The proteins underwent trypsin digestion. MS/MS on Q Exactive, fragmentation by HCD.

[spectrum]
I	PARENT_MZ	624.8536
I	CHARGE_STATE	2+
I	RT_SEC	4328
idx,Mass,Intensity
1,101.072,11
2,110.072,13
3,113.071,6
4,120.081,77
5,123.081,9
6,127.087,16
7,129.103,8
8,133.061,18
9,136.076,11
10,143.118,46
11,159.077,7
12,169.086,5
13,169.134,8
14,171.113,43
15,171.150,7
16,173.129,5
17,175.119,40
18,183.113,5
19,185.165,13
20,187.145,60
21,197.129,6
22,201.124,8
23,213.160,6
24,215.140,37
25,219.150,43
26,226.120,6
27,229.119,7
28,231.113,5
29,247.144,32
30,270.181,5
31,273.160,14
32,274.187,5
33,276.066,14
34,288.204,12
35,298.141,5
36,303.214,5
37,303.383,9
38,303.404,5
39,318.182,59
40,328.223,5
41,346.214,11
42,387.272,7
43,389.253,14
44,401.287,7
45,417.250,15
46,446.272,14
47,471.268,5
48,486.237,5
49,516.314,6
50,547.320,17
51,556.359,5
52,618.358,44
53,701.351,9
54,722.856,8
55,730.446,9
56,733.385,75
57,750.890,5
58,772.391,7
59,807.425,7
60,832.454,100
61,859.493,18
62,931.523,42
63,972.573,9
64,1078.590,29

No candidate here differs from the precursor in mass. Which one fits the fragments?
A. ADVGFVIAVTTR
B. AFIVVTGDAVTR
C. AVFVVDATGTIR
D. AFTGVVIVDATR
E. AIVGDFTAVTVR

It's C: AVFVVDATGTIR.

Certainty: near certain, 99%
Assignments:
- y1, 175.12
- y2, 288.20
- y3, 389.25
- y4, 446.27
- y5, 547.32
- y6, 618.36
- y7, 733.39
- y8, 832.45
- y9, 931.52
- y10, 1078.59
- b2, 171.11
- b3, 318.18
- b4, 417.25
- b5, 516.31
- a2, 143.12
- internal-TG, 159.08
- internal-TI-CO, 187.15
- internal-TI-H2O, 197.13
- internal-TI, 215.14
- internal-VF-CO, 219.15
- internal-VF, 247.14
- internal-VFV, 346.21
- Imm-F, 120.08
Further peaks fit a co-eluting peptide: DC[Carbamidomethyl]IETLDIIR (2+, m/z 624.32): b2 276.07, y3 401.29, y6 730.45, y7 859.49, y8 972.57